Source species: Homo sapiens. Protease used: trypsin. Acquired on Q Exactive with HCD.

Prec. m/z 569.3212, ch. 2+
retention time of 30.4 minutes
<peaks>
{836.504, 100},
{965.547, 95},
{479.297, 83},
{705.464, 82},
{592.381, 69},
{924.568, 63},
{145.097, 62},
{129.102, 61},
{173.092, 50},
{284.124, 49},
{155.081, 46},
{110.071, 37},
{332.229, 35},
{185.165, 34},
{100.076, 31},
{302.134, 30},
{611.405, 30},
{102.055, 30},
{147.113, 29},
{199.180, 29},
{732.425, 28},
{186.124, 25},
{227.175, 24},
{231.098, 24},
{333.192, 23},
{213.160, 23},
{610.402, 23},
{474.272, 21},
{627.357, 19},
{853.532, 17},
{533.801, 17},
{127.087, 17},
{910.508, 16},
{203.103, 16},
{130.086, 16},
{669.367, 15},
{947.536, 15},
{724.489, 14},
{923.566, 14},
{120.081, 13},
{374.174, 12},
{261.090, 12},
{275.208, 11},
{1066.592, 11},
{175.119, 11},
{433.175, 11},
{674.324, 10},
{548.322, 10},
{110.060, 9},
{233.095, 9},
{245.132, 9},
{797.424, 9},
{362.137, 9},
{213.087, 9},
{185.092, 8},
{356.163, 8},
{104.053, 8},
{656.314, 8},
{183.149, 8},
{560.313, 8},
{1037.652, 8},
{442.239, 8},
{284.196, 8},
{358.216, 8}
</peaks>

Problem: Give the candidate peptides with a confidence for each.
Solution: ATEMLIFGKK
Probability: 0.99

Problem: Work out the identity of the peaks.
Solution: 836.504 y7, 965.547 y8, 479.297 y4, 705.464 y6, 592.381 y5, 145.097 a2, 129.102 y1-H2O, 173.092 b2, 284.124 b3-H2O, 155.081 b2-H2O, 332.229 y3, 302.134 b3, 102.055 imm(E), 147.113 y1, 199.180 internal LI-CO, 186.124 internal GK, 227.175 internal LI, 231.098 internal TE, 333.192 internal FGK, 474.272 y8-H2O^2, 533.801 y9^2, 203.103 internal TE-CO, 130.086 y1-NH3, 947.536 y8-H2O, 120.081 imm(F), 374.174 internal EML, 261.090 internal EM, 275.208 y2, 1066.592 y9, 433.175 b4, 233.095 internal EM-CO, 245.132 internal ML, 362.137 internal TEM, 213.087 internal TE-H2O, 356.163 internal EML-H2O, 104.053 imm(M), 560.313 precursor-H2O^2, 358.216 internal MLI

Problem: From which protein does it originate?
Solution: Enoyl-CoA delta isomerase 2 (ECI2, O75521), residues 296 to 305.

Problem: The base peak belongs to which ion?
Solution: The ion at m/z 836.504 is y7, corresponding to the last 7 residues (MLIFGKK), charge 1+.